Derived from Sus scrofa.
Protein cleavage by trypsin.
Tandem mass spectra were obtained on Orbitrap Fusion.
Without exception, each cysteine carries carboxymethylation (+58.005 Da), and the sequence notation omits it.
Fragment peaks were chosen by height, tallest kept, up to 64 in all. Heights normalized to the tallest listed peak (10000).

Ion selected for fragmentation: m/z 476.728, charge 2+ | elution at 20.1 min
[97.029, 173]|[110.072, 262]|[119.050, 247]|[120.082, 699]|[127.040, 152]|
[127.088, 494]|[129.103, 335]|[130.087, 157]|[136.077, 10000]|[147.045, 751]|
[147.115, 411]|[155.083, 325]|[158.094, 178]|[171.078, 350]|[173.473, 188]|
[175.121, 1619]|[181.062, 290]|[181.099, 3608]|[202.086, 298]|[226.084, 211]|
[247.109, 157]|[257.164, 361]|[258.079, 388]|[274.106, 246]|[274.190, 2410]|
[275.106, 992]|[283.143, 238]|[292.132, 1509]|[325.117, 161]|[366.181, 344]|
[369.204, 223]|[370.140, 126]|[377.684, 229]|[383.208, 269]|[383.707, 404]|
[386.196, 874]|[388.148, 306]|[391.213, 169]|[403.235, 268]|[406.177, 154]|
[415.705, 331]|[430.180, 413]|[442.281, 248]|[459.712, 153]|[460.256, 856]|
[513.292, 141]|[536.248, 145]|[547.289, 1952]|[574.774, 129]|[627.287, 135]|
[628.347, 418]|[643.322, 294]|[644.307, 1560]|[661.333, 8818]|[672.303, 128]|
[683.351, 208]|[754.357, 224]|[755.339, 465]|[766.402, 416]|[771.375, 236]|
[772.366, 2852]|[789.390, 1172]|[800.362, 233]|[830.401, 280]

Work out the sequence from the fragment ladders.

The precursor appears at m/z 476.728 with charge 2+; its neutral mass is 951.441 Da.

Take water plus a proton (19.018) as the start and read the y series from the C-terminus:
y1 175.121: +156.103 = R
y2 274.190: +99.069 = V
y3 403.235: +129.045 = E
y4 460.256: +57.021 = G
y5 547.289: +87.033 = S
y6 661.333: +114.044 = N
y7 789.390: +128.057 = Q
Step from the last y ion to MH+: 163.06 = Y

Take a proton (1.007) as the start and read the b series from the N-terminus:
b2 292.132: +291.125 = a gap that could be Q + Y
b3 406.177: +114.045 = N

We match the spectrum to YQNSGEVR, calculated mass 951.441 Da.

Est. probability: 99%
Labelled peaks:
  136.077 Imm-Y
  158.094 y(1)-NH3
  175.121 y(1)
  202.086 int(NS)
  257.164 y(2)-NH3
  274.106 int(SGE)
  274.190 y(2)
  275.106 b(2)-NH3
  292.132 b(2)
  386.196 y(7)-H2O++
  388.148 int(NSGE)
  403.235 y(3)
  406.177 b(3)
  460.256 y(4)
  547.289 y(5)
  643.322 y(6)-H2O
  644.307 y(6)-NH3
  661.333 y(6)
  771.375 y(7)-H2O
  772.366 y(7)-NH3
  789.390 y(7)